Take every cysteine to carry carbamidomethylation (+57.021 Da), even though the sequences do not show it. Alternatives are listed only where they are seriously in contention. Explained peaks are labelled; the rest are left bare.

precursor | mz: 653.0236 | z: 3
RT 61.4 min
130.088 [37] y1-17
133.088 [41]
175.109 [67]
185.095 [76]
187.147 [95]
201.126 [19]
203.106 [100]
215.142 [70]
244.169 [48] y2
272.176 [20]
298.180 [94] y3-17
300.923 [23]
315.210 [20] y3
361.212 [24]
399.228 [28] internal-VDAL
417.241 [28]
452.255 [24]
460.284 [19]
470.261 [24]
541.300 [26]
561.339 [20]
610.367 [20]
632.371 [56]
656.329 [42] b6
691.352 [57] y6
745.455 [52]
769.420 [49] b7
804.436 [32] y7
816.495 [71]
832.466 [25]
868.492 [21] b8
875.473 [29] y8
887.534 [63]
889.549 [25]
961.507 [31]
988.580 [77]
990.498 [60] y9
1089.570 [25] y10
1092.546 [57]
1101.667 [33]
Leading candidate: VAEQDLIVVDALNFDAPK (fairly confident, 90%)
PTMs: none
Molecular formula: C88H141N21O29
Theoretical neutral mass: 1956.0204 Da
Cleavages seen: 9 of 17
Observed mass: 1956.049 Da
Order not fixed by the main ion series: V1-L6, N13-D15, P17-K18

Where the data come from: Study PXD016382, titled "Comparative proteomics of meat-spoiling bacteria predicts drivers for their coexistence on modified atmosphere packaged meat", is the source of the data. The sample: material: bacterial cells; medium: meat simulation medium; time: exponential growth phase. Digestion was done with trypsin. Acquisition: HCD on Q Exactive HF-X.